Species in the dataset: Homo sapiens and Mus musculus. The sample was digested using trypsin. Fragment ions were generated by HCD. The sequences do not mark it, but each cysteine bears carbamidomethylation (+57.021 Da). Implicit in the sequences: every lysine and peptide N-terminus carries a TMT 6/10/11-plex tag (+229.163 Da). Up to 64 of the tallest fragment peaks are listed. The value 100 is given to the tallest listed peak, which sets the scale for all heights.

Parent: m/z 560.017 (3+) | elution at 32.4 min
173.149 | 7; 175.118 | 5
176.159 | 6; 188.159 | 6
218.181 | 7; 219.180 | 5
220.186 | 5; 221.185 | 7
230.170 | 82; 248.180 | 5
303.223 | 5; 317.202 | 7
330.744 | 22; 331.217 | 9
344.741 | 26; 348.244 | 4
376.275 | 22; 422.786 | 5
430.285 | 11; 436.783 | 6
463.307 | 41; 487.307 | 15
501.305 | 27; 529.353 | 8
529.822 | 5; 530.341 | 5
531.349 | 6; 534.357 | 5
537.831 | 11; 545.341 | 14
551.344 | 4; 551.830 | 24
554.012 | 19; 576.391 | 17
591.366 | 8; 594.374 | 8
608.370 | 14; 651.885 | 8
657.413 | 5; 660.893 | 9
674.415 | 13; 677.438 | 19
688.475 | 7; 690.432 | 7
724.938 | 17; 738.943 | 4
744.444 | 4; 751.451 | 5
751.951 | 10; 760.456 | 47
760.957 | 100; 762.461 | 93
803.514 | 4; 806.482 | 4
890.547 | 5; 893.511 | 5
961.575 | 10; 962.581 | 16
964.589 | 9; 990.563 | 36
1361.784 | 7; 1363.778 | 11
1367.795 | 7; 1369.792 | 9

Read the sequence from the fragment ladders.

In neutral form, the 3+ precursor at m/z 560.017 has a mass of 1677.029 Da.

y ladder from the C-terminus, baseline water + proton = 19.018:
y1 376.275: +357.257 = K(+229.16)
y2 463.307: +87.032 = S
y3 576.391: +113.084 = L/I
y4 677.438: +101.047 = T
y5 806.482: +129.044 = E
y6 893.511: +87.029 = S
y7 990.563: +97.052 = P
Spacing between the final y ion and MH+: 687.47 = a gap that fits K(+229.16) + T, after taking off the terminal +229.16 (order open)

b series from the N-terminal end, starting value H+ (1.007):
b1 331.217: +330.210 = T with the terminal +229.16
b2 688.475: +357.258 = K(+229.16)

The assignment is TKPSETLSK, and calculation gives its mass as 1677.028 Da. Telling L from I takes more than these masses.

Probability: 0.99
Explained peaks: 376.275: y1 | 463.307: y2 | 576.391: y3 | 677.438: y4 | 806.482: y5 | 893.511: y6 | 990.563: y7 | 674.415: y8^2+ | 331.217: b1 | 688.475: b2 | 344.741: b2^2+ | 436.783: b4^2+ | 501.305: b5^2+ | 551.830: b6^2+ | 608.370: b7^2+ | 651.885: b8^2+ | 303.223: a1 | 554.012: precursor-18^3+ | 230.170: tag ion